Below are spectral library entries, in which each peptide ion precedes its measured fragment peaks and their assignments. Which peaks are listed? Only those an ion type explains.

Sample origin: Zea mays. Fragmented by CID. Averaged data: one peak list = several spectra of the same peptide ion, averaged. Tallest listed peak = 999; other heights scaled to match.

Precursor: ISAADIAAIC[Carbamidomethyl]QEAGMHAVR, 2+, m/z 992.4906
343.191 ... 163 "b4+"
345.134 ... 260 "internal-SAAD"
345.217 ... 221 "y3+"
430.224 ... 135 "a5+"
440.208 ... 306 "b5-H2O+"
458.217 ... 831 "b5+"
482.275 ... 415 "y4+"
543.304 ... 313 "a6+"
553.289 ... 240 "b6-H2O+"
571.300 ... 542 "b6+"
613.315 ... 149 "y5+"
614.342 ... 166 "a7+"
624.328 ... 198 "b7-H2O+"
642.336 ... 591 "b7+"
670.335 ... 493 "y6+"
685.377 ... 168 "a8+"
695.363 ... 279 "b8-H2O+"
707.330 ... 178 "y13++"
713.372 ... 999 "b8+"
741.371 ... 502 "y7+"
763.871 ... 253 "y14++"
826.456 ... 483 "b9+"
856.904 ... 178 "y16++"
857.403 ... 205 "y16++ M+1"
870.414 ... 375 "y8+"
892.421 ... 204 "y17++"
935.935 ... 158 "y18++"
983.474 ... 252 "precursor-H2O++"
998.471 ... 403 "y9+"
1158.502 ... 981 "y10+"
1271.582 ... 396 "y11+"
1342.621 ... 395 "y12+"
1413.657 ... 290 "y13+"
Reliability: high

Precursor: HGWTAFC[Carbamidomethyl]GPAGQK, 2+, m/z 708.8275
195.083 ... 116 "b2+"
381.165 ... 253 "b3+"
464.195 ... 160 "b4-H2O+"
482.206 ... 191 "b4+"
500.275 ... 228 "y5+"
535.232 ... 175 "b5-H2O+"
553.242 ... 224 "b5+"
557.296 ... 324 "y6+"
631.280 ... 85 "y12-H2O++"
699.815 ... 827 "precursor-H2O++"
700.309 ... 999 "b6+"
717.323 ... 405 "y7+"
860.336 ... 192 "b7+"
864.390 ... 394 "y8+"
917.357 ... 172 "b8+"
935.424 ... 227 "y9+"
1036.474 ... 432 "y10+"
1222.552 ... 280 "y11+"
1279.575 ... 219 "y12+"
Reliability: high